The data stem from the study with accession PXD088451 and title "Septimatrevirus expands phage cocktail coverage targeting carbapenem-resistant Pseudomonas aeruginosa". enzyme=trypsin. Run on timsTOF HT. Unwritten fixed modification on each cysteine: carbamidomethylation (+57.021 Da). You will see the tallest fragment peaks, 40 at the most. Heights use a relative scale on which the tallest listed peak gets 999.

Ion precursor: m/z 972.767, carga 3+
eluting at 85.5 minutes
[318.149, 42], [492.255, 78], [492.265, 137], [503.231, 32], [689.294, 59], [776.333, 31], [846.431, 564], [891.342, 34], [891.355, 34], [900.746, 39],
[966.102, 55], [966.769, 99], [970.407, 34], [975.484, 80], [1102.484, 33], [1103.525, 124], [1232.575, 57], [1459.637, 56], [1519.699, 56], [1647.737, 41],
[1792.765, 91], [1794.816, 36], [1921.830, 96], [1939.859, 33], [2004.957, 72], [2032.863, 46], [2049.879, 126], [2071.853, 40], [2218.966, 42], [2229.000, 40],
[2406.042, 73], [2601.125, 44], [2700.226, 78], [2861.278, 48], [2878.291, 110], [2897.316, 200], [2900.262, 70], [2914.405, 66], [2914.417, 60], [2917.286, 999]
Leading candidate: SMVNANASDPLSSTTWEEQPAWSVMR and a sodium ion in place of a proton (+21.982 Da), position not fixed by the fragments, 0.40; another sequence or form, 0.60
Ion assignments:
ion	m/z
b3	318.149
y4	492.255
b5	503.231
y7	846.431
prec-H2O^3+	966.769
y9	1103.525
y10	1232.575
y12	1519.699
y15	1794.816
y17	2004.957
y19	2229.000